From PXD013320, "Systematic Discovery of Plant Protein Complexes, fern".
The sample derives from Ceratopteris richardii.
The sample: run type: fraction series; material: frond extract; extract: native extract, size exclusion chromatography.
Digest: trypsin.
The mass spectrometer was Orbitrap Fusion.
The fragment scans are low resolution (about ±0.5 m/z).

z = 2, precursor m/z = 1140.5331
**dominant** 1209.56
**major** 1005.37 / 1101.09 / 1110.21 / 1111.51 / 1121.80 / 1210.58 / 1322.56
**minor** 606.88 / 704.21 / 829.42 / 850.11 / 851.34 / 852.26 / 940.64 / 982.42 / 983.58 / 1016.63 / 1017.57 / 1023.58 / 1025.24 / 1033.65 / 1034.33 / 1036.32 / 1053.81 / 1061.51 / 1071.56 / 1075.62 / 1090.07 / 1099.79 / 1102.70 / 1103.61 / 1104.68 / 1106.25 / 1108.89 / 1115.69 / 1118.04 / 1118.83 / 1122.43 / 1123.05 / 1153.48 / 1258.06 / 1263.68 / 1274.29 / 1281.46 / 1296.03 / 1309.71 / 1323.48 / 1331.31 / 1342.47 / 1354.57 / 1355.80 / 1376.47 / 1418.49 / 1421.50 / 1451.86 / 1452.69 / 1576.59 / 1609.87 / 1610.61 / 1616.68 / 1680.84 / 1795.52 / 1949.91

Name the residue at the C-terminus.
Histidine, symbol H.

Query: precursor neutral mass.
Neutral mass = 2 × (m/z − 1.00728) = 2279.052 Da.

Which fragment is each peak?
{"704.21": "y6", "851.34": "y7", "982.42": "y8", "1110.21": "y9", "1209.56": "y10", "1322.56": "y11", "1451.86": "y12", "1609.87": "y14", "1033.65": "y18++", "1090.07": "y19++", "829.42": "b8", "1071.56": "b10", "1576.59": "b14", "1153.48": "b11-NH3", "852.26": "y7 isotope", "1210.58": "y10 isotope", "1323.48": "y11 isotope", "1452.69": "y12 isotope"}

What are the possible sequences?
TIVNNESAEIVQMFNSEFAH (0.99)

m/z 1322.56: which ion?
m/z 1322.56 is identified as y11, representing the last 11 residues (IVQMFNSEFAH), charge 1+.

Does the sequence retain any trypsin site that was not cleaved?
None were missed.

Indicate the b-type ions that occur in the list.
b8, b10 and b14.

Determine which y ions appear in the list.
y6, y7, y8, y9, y10, y11, y12, y14, y18 and y19.